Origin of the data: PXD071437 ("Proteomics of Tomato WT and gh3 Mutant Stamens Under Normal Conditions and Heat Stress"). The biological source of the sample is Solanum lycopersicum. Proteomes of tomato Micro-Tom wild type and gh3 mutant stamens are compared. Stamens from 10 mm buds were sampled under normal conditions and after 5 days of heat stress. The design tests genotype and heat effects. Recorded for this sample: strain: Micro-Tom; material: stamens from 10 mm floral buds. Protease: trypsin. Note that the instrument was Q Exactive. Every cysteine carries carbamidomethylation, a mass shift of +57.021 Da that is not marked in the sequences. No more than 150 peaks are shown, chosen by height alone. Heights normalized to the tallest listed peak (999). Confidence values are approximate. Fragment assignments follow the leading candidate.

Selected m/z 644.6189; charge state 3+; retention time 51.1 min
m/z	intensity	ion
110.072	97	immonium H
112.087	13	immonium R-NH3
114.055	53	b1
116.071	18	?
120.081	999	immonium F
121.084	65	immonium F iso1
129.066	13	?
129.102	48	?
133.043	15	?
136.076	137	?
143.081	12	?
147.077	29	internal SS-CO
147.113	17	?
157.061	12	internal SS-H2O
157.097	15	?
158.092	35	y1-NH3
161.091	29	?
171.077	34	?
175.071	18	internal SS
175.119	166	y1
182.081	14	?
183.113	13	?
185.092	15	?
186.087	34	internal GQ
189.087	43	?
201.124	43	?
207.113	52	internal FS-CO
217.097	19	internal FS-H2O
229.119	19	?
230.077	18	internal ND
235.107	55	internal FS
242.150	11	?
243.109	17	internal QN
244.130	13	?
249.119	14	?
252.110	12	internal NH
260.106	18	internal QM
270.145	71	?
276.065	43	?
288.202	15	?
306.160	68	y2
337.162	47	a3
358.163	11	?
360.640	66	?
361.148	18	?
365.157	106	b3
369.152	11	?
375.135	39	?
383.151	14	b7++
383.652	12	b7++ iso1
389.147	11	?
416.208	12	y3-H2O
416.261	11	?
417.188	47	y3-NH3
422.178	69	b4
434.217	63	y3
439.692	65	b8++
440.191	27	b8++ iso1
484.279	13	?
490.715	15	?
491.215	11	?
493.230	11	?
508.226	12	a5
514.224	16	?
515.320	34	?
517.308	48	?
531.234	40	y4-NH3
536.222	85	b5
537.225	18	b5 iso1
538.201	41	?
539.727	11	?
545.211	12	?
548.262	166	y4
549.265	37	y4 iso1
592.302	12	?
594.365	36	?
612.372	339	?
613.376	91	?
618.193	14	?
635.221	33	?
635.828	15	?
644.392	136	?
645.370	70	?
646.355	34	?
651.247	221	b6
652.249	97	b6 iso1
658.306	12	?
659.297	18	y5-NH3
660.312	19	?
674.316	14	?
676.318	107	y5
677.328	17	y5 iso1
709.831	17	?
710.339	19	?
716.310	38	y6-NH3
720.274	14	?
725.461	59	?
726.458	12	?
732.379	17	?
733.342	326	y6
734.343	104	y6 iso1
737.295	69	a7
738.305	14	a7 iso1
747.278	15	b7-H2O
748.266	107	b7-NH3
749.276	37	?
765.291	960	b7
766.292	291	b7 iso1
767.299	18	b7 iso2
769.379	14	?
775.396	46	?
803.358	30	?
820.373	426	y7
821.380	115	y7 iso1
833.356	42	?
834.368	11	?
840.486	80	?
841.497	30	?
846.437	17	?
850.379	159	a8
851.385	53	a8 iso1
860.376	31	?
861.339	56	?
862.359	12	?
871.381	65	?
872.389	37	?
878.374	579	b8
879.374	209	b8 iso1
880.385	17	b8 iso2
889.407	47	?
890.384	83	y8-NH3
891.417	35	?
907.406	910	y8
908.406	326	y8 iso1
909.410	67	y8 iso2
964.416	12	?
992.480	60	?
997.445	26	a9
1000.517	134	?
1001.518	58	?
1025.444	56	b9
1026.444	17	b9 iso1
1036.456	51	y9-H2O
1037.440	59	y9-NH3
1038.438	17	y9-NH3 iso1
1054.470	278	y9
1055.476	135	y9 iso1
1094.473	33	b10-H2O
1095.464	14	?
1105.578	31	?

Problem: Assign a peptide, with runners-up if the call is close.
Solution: [Acetyl]-ANHGNDNLFSSGQNQMR
P(correct): 0.99
Another precursor seems to contribute: STVCDIPPTGLK/2 at m/z 644.34, with y1 147.113, b2 189.087, y5 515.320, y6 612.372, y8 840.486, y9 1000.517